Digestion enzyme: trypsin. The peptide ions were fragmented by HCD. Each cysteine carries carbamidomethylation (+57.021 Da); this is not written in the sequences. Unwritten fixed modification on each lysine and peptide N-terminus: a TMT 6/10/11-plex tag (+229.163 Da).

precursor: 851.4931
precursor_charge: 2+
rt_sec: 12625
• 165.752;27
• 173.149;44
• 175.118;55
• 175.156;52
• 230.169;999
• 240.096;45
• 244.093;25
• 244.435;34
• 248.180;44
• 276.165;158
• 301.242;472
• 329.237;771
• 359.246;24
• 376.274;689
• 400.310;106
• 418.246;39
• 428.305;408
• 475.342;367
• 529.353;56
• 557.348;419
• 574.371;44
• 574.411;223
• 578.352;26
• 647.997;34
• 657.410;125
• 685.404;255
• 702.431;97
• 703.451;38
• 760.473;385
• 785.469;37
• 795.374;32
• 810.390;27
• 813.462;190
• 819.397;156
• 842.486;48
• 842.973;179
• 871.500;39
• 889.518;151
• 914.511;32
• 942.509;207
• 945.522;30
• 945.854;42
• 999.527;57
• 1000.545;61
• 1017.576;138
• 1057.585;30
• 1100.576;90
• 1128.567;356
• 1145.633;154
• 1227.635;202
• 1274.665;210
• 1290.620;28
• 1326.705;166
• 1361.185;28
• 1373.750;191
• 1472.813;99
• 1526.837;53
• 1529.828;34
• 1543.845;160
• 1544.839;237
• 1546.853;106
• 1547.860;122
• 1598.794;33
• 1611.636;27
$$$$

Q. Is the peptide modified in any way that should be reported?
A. No.

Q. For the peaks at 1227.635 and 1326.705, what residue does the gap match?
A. The distance between the peaks is 99.070, which fits the residue mass of valine (V), 99.068.

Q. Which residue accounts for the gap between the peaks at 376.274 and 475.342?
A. Gap: 99.068 | Match: valine (V) | Residue mass: 99.068

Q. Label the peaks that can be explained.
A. 230.17 cleaved tag | 301.24 a1 | 329.24 b1 | 359.25 y1-NH3 | 376.27 y1 | 400.31 a2 | 428.31 b2 | 475.34 y2 | 529.35 a3 | 557.35 b3 | 574.41 y3 | 657.41 a4 | 685.40 b4 | 703.45 y4 | 760.47 y5 | 785.47 a5 | 813.46 b5 | 842.49 precursor-H2O++ | 842.97 precursor-NH3++ | 871.50 y6-H2O | 889.52 y6 | 914.51 a6 | 942.51 b6 | 999.53 b7 | 1000.55 y7-NH3 | 1017.58 y7 | 1100.58 a8 | 1128.57 b8 | 1145.63 y8 | 1227.64 b9 | 1274.67 y9 | 1326.71 b10 | 1373.75 y10

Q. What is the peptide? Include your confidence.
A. VVEQQEGEVVK [very strong]

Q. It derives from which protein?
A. Uncharacterized protein (CHLRE_09g409350v5, A0A2K3DFI2), residues 343 to 353.

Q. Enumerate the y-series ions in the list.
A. y1, y2, y3, y4, y5, y6, y7, y8, y9 and y10.

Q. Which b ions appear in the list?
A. b1, b2, b3, b4, b5, b6, b7, b8, b9 and b10.